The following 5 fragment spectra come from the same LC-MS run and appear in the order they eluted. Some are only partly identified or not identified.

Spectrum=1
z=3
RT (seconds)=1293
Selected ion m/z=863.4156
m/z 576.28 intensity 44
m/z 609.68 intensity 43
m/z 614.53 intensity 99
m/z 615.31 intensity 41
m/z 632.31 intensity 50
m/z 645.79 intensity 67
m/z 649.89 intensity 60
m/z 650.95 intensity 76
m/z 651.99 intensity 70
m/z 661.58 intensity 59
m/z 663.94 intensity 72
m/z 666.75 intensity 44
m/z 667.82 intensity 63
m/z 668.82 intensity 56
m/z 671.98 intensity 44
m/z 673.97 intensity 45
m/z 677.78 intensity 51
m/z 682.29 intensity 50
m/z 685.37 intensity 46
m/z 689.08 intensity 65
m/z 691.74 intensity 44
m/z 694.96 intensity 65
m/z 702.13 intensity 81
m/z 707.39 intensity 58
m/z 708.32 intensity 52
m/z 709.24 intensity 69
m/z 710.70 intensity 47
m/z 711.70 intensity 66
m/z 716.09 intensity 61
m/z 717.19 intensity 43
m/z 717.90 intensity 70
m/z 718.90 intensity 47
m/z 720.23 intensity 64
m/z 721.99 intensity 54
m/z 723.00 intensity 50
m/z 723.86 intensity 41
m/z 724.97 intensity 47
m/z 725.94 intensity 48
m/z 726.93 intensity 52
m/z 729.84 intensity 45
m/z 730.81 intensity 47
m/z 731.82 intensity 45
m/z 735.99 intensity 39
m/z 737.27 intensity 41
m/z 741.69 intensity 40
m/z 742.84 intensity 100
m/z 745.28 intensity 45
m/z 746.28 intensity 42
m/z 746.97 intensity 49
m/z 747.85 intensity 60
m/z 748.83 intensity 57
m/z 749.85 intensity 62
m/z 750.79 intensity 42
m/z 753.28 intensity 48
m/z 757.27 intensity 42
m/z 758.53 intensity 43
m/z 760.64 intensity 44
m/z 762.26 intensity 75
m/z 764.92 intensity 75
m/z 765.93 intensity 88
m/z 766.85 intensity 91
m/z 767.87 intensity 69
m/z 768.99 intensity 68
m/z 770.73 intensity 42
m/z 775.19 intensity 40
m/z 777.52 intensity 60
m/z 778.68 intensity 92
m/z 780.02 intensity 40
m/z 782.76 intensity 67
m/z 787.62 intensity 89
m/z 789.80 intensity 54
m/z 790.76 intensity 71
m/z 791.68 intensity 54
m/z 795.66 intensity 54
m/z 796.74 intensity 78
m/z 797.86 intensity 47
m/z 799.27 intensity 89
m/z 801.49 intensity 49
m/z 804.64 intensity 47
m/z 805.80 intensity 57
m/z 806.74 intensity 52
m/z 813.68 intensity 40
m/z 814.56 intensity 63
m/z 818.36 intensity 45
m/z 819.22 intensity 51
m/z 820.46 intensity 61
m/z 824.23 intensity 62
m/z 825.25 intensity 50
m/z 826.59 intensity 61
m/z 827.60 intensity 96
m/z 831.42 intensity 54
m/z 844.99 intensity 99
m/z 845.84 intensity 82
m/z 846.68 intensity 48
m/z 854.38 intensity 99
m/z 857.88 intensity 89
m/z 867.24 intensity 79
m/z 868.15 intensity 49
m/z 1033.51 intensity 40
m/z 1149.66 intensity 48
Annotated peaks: no ion series assigned
Rank 1: not identified

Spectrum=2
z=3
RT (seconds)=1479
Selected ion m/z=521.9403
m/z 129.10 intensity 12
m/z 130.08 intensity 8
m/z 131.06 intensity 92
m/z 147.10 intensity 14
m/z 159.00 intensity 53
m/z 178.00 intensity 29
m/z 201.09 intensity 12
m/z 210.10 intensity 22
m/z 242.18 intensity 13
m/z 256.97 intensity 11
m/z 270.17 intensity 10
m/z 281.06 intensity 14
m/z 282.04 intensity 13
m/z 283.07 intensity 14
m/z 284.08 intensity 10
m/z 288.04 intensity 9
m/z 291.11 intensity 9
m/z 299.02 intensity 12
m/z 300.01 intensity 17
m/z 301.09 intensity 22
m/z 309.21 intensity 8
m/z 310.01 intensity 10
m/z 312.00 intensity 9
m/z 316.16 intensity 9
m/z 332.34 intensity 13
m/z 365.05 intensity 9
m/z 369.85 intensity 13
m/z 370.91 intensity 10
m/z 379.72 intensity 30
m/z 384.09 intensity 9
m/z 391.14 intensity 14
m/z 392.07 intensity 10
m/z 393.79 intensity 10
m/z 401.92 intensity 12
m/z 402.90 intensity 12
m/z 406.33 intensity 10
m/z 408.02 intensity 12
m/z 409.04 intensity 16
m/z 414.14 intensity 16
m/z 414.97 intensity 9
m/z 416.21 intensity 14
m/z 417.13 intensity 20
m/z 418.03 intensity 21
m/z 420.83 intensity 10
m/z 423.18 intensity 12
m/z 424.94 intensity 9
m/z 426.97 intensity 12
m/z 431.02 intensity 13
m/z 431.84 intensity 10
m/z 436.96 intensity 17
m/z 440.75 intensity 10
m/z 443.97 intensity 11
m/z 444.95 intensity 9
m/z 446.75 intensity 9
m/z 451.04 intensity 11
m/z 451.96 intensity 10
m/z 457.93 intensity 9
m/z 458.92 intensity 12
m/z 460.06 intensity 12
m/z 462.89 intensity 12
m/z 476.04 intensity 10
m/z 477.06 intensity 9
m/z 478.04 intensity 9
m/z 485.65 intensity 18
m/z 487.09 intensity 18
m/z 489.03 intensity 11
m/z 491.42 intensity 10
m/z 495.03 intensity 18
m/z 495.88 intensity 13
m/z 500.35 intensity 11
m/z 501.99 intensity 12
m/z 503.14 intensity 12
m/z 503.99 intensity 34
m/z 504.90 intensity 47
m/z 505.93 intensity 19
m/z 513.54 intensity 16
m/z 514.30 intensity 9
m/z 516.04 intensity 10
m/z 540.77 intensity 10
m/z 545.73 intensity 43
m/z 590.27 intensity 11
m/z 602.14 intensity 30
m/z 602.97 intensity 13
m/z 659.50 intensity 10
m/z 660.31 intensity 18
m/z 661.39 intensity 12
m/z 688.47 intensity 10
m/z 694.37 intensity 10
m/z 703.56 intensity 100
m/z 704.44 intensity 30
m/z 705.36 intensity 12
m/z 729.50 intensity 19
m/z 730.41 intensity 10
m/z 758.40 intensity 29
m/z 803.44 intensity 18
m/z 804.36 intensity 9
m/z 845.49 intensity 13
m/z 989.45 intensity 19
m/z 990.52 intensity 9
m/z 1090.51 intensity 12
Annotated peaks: 131.06 = a2; 147.10 = y1; 332.34 = y3; 516.04 = p-H2O+++; 545.73 = y9++; 688.47 = y6; 703.56 = y12++; 803.44 = y7; 804.36 = y7 M+1; 989.45 = y8; 990.52 = y8 M+1; 1090.51 = y9
Rank 1: SASDLTWDN(deam)LKGKK
Reliability: highly likely, 95%
Other contenders: none in contention
Elemental formula: C68H110N18O24 | Intensity explained: 22% | Taxon: Homo sapiens

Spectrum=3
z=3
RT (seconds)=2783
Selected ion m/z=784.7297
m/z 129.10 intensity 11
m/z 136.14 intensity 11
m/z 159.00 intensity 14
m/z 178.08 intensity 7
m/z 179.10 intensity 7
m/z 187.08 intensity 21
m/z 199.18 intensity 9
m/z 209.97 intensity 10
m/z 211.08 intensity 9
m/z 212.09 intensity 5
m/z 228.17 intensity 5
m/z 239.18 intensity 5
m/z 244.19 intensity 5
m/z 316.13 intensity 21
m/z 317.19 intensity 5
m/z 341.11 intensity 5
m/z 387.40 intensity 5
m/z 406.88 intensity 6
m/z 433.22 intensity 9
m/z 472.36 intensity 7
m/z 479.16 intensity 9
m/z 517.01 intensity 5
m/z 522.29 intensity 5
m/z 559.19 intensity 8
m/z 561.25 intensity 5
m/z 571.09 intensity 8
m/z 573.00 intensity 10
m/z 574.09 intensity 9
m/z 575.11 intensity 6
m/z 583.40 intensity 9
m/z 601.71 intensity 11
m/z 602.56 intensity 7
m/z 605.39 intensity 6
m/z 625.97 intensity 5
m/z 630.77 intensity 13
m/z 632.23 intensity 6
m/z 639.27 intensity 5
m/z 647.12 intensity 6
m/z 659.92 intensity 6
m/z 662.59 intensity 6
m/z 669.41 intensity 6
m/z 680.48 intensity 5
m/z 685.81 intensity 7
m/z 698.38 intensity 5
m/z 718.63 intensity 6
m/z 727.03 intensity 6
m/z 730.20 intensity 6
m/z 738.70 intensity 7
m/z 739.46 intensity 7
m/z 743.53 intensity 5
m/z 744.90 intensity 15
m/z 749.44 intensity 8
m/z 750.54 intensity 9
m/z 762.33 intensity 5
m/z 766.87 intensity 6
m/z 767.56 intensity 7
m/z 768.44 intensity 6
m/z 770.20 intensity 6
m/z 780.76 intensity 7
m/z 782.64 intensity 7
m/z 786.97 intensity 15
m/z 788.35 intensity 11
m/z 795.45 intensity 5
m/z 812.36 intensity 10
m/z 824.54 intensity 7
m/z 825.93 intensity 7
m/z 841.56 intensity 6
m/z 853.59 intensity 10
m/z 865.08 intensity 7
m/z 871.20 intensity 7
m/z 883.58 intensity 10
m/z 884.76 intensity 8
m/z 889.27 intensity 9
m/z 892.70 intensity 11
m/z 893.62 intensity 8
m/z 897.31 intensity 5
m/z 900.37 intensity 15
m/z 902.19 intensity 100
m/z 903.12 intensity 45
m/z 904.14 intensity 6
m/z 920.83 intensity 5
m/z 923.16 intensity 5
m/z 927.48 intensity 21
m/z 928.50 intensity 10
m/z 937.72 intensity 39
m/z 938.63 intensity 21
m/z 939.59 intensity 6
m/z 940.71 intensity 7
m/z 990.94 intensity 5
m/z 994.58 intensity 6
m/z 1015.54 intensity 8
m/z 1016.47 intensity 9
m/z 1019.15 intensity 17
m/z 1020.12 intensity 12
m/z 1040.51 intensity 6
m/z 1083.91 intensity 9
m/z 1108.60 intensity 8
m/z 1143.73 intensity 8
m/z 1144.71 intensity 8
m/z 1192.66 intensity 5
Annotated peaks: 136.14 = Y immonium; 159.00 = a2; 187.08 = b2; 316.13 = b3; 472.36 = y4; 479.16 = b4; 571.09 = y5; 601.71 = y16+++; 605.39 = b11++; 647.12 = b6; 669.41 = b12++; 685.81 = y12++; 743.53 = y13++; 853.59 = y15++; 900.37 = y8; 902.19 = y16++; 937.72 = y17++; 1015.54 = y9; 1019.15 = y18++; 1083.91 = y19++; 1143.73 = y10; 1144.71 = y10 M+1
Rank 1: DAQ(deam)YAPGYDKVKDISEVVTPR
Reliability: almost certain, 98%
Other contenders: none in contention
Elemental formula: C104H162N26O36 | Intensity explained: 35% | Taxon: Homo sapiens

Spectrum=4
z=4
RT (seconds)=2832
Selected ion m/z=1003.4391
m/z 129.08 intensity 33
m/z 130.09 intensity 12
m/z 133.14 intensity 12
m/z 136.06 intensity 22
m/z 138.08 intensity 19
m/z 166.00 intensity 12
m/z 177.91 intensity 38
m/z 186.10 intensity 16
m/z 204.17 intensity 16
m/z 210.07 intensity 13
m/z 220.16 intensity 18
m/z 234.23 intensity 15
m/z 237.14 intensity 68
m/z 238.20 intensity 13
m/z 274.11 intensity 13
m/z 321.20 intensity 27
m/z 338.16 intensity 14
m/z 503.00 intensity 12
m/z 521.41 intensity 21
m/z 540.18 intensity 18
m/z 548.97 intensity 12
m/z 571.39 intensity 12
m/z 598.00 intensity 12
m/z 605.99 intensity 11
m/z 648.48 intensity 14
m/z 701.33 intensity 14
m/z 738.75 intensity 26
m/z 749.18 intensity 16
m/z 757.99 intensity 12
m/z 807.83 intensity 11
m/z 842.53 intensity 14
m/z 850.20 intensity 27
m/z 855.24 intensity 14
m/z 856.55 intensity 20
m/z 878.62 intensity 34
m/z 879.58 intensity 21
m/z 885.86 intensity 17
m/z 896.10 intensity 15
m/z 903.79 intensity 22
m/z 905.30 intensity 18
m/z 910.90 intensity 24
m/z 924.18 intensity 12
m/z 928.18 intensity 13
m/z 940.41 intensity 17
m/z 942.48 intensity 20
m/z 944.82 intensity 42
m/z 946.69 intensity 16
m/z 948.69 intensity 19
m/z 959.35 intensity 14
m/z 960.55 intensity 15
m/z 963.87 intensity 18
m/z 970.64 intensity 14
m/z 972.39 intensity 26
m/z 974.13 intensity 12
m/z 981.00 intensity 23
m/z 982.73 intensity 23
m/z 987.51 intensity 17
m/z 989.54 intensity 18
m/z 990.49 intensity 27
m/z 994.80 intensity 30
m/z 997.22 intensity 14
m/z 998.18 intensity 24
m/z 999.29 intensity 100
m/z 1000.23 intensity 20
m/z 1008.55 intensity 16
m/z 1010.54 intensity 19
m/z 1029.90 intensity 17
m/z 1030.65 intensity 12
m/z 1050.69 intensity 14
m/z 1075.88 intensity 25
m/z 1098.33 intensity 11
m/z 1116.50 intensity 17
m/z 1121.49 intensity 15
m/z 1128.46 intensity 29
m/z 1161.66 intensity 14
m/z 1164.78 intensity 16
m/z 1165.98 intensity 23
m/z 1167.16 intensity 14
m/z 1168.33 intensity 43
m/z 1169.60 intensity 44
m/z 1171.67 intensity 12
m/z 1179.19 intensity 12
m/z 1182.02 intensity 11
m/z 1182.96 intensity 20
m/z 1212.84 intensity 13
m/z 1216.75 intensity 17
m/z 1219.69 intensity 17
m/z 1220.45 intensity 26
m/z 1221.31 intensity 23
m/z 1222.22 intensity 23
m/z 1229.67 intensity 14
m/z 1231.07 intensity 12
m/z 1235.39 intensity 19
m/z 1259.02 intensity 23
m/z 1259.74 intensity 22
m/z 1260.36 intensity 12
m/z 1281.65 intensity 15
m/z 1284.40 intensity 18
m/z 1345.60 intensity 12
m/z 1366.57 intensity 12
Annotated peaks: 129.08 = y1-H2O; 136.06 = Y immonium; 234.23 = y2 or b4++; 237.14 = b2; 321.20 = y3; 338.16 = b3; 521.41 = y5; 924.18 = b7; 999.29 = p-H2O++++; 1008.55 = y9; 1168.33 = y10; 1281.65 = y11
Rank 1: VHTEC(cam)C(cam)HGDLLEC(cam)ADDRADLAKYIC(cam)ENQ(deam)DSISSK
Reliability: about even, 45%
Other contenders: VHTEC(cam)C(cam)HGDLLEC(cam)ADDRADLAKYIC(cam)EN(deam)QDSISSK (about even, 45%)
Same sequence; the site is what is uncertain.
Taxon: Homo sapiens

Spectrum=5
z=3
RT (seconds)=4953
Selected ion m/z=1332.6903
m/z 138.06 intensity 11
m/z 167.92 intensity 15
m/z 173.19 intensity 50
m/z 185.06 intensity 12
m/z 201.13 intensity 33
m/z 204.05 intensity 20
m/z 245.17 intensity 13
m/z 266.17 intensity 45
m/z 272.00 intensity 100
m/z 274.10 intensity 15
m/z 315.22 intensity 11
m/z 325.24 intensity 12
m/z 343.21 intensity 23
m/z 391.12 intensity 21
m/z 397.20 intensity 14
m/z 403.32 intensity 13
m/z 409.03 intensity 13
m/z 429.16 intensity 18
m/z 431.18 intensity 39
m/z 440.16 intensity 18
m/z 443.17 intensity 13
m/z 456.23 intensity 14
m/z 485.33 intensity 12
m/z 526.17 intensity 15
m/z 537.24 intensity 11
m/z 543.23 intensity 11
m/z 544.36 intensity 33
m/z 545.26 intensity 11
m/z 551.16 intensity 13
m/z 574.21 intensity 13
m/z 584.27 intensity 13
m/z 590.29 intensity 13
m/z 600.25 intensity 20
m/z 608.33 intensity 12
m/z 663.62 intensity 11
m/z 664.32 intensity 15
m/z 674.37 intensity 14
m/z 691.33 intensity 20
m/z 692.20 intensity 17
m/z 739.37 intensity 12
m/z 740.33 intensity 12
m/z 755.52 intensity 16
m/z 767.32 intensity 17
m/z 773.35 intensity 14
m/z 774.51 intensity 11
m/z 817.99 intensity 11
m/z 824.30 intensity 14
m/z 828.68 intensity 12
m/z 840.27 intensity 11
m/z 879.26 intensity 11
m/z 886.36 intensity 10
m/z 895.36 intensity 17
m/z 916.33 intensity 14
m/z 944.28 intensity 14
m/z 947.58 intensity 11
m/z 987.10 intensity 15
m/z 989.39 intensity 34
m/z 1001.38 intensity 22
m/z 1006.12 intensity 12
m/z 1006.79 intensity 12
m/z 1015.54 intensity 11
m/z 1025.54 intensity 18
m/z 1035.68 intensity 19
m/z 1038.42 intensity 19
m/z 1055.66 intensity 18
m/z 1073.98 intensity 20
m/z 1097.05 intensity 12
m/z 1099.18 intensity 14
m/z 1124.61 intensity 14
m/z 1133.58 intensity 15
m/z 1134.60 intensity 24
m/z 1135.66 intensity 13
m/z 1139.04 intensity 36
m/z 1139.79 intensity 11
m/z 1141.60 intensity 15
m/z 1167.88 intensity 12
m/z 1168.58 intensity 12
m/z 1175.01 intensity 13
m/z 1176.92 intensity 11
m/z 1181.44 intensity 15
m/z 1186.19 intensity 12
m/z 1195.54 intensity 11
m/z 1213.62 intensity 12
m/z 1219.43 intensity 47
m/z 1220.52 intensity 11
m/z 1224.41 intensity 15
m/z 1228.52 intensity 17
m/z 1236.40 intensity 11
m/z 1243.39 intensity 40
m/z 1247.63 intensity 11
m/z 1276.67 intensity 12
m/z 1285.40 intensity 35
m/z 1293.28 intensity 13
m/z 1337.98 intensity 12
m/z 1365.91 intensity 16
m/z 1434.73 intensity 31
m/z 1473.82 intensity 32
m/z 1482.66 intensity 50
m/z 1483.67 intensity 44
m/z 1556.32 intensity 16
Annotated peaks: 173.19 = a2; 201.13 = b2; 272.00 = b3; 325.24 = b4-H2O; 343.21 = b4; 440.16 = b5; 485.33 = y4-H2O; 600.25 = y5; 608.33 = b7-H2O; 773.35 = b8; 886.36 = b9; 1015.54 = b10-H2O; 1099.18 = y20++; 1219.43 = y22++; 1482.66 = y27++
Rank 1: TVAAPSVFIFPPSDEQLKSGTASVVCLLNNFYPREAK
Reliability: more likely than not, 80%
Other contenders: none in contention

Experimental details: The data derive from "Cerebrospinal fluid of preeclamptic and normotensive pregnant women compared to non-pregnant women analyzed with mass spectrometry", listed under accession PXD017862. This one is from Homo sapiens. Sample details: material: cerebrospinal fluid. Proteins were digested with trypsin. Setup: Orbitrap Fusion Lumos, HCD. Fragment m/z values are accurate only to about 0.5.